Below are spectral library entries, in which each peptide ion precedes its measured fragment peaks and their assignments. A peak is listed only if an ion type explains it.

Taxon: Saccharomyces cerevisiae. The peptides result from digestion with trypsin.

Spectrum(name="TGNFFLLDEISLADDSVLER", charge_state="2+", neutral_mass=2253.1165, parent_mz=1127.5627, mz=[175.1186, 273.1193, 420.1898, 603.3478, 718.3714, 904.4345, 1017.5259, 1104.5553, 1105.5497, 1217.6326, 1346.6993, 1461.7070, 1462.7144, 1574.7931, 1575.7938, 1687.8689], intensity=[393, 292, 166, 738, 526, 417, 277, 659, 745, 445, 321, 726, 999, 546, 882, 285], ann=["y1", "b3", "b4", "y5", "y6", "y8", "y9", "y10", "y10 iso1", "y11", "y12", "y13", "y13 iso1", "y14", "y14 iso1", "y15"])
Confidence in the match: 99%

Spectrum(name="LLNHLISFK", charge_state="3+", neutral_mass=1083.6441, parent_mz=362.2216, mz=[110.0710, 120.0804, 129.1018, 130.0858, 147.1123, 199.1798, 294.1808, 365.1928, 372.7263, 381.2117, 451.2663, 461.2520, 478.2755, 607.3793], intensity=[884, 824, 999, 830, 991, 785, 289, 636, 401, 377, 316, 323, 243, 417], ann=["immonium H", "immonium F", "y1-H2O", "y1-NH3", "y1", "a2", "y2", "internal-LNH", "y6 2+", "y3", "internal-HLIS", "b4-NH3", "b4", "y5"])
Confidence in the match: 99%

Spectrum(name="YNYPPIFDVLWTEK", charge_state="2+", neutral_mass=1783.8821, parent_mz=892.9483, mz=[183.1488, 211.1434, 250.1172, 261.0863, 278.1133, 308.1981, 377.2007, 563.2740, 570.2889, 572.3109, 624.3344, 672.8638, 775.4365, 1037.5282, 1247.6649, 1344.7119], intensity=[193, 228, 226, 221, 999, 304, 229, 233, 294, 175, 193, 508, 157, 436, 577, 843], ann=["internal-PI-CO", "internal-PI", "a2", "b2-NH3", "b2", "internal-PPI", "y3", "y4", "internal-PPIFD", "internal-PIFDV", "y10 2+", "y11 2+", "y6", "y8", "y10", "y11"])
Confidence in the match: 99%

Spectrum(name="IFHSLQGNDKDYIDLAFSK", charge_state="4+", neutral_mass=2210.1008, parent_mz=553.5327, mz=[201.1230, 216.1334, 229.1189, 234.1447, 300.1559, 381.2145, 398.2193, 452.2510, 467.2430, 485.2574, 565.3347, 580.3237, 598.3303, 619.7944, 628.3068, 628.8102, 680.3641, 709.8387, 710.3408, 726.3828, 743.3706, 793.4434, 1012.4807, 1071.5386], intensity=[256, 182, 235, 879, 215, 661, 396, 881, 160, 211, 260, 166, 144, 183, 379, 397, 999, 404, 446, 157, 216, 213, 140, 144], ann=["internal-SL", "y2-H2O", "internal-ID", "y2", "internal-DLA", "y3", "b3", "y4", "b4-H2O", "b4", "y5", "b5-H2O", "b5", "b11-NH3 2+", "b11 2+", "b11 2+ iso1", "y6", "b12 2+", "b12 2+ iso1", "b6", "y13 2+", "y7", "b9", "y9"])
Confidence in the match: 99%

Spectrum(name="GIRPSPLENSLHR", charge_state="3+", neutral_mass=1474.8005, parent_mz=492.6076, mz=[175.1178, 295.6704, 312.1773, 327.2140, 425.2609, 511.2994, 626.3383, 721.4354, 737.3677, 738.3598, 755.3776, 850.4783], intensity=[256, 108, 168, 103, 121, 999, 479, 382, 121, 209, 298, 329], ann=["y1", "b6-H2O 2+", "y2", "b3", "y3", "b5", "y5", "b7", "y6-H2O", "y6-NH3", "y6", "b8"])
Confidence in the match: 99%